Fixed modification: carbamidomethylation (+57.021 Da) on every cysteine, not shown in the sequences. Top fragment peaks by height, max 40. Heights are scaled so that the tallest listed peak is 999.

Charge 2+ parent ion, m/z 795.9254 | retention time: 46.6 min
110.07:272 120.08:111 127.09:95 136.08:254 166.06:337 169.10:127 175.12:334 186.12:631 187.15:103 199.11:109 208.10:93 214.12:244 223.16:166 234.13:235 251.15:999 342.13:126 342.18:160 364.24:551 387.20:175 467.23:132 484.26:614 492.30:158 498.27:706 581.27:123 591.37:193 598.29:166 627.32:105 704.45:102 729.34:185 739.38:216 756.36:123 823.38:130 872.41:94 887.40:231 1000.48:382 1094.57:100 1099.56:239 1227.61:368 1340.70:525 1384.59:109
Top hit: IHLQVLMEEPPER (secure)
PTMs: none | Monoisotopic mass: 1589.8236 Da | Intensity explained: 56% | From protein: Sodium channel regulatory subunit beta-2 (SCN2B, O60939) | Neutral mass: 1589.836 Da
Peak identities:
110.07 272 imm(H)
120.08 111 ?
127.09 95 ?
136.08 254 ?
166.06 337 ?
169.10 127 ?
175.12 334 y1
186.12 631 ?
187.15 103 ?
199.11 109 ?
208.10 93 ?
214.12 244 ?
223.16 166 a2
234.13 235 ?
251.15 999 b2
342.13 126 ?
342.18 160 ?
364.24 551 b3
387.20 175 ?
467.23 132 ?
484.26 614 ?
492.30 158 b4
498.27 706 y4
581.27 123 ?
591.37 193 b5
598.29 166 ?
627.32 105 y5
704.45 102 b6
729.34 185 ?
739.38 216 y12^2
756.36 123 y6
823.38 130 ?
872.41 94 ?
887.40 231 y7
1000.48 382 y8
1094.57 100 ?
1099.56 239 y9
1227.61 368 y10
1340.70 525 y11
1384.59 109 ?

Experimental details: The sample is from Homo sapiens. Protease used: trypsin. Fragmentation technique: HCD.